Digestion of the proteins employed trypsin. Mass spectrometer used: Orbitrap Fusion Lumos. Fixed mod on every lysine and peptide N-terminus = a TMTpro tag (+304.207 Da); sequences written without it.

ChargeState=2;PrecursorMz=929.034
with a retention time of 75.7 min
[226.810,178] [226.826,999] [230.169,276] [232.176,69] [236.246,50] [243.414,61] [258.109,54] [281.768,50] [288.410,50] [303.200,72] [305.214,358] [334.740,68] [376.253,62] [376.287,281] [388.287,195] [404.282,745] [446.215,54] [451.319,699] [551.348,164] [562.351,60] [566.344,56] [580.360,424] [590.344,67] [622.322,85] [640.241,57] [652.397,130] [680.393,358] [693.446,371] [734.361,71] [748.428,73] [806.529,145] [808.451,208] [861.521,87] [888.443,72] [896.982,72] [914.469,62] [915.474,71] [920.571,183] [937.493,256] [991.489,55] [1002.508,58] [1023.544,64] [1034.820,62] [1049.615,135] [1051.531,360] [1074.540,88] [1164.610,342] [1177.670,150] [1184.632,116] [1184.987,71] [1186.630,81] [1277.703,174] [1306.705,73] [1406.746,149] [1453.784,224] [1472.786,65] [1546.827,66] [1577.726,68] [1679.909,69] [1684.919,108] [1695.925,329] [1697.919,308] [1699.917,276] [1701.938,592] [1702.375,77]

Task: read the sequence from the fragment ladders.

The neutral mass is 1856.053 Da for the 2+ precursor at m/z 929.034.

y ions in order from the C-terminus, measured from water plus a proton (19.018):
y1 451.319: +432.301 = K(+304.21)
y2 580.360: +129.041 = a gap consistent with E
y3 693.446: +113.086 = L/I
y4 806.529: +113.083 = L/I
y5 920.571: +114.042 = N
y6 1049.615: +129.044 = E
y7 1177.670: +128.055 = Q
y8 1306.705: +129.035 = E
y9 1453.784: +147.079 = F
Taking the last y ion from MH+ leaves 403.28 = V with the terminal +304.21

b ladder from the N-terminus, baseline proton = 1.007:
b1 404.282: +403.275 = V with the terminal +304.21
b2 551.348: +147.066 = F
b3 680.393: +129.045 = E
b4 808.451: +128.058 = Q
b5 937.493: +129.042 = E
b6 1051.531: +114.038 = N
b7 1164.610: +113.079 = L/I
b8 1277.703: +113.093 = L/I
b9 1406.746: +129.043 = a gap consistent with E
Difference between MH+ less water and the last b ion: 432.30 = K(+304.21)

Result: VFEQENLL[129.043 Da]K, incomplete where a mass is shown. I and L are not distinguished.

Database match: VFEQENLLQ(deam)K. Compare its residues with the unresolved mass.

The gap of 129.043 is Q(deam), calculated 129.043.
Whole peptide: calculated 1856.054 Da, measured 1856.053.

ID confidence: high, 99%
Fragment assignments:
258.109: int. EQ
305.214: whole tag
376.287: a1
404.282: b1
451.319: y1
551.348: b2
562.351: y2-H2O
580.360: y2
652.397: a3
680.393: b3
693.446: y3
806.529: y4
808.451: b4
920.571: y5
937.493: b5
1023.544: a6
1049.615: y6
1051.531: b6
1164.610: b7
1177.670: y7
1277.703: b8
1306.705: y8
1406.746: b9
1453.784: y9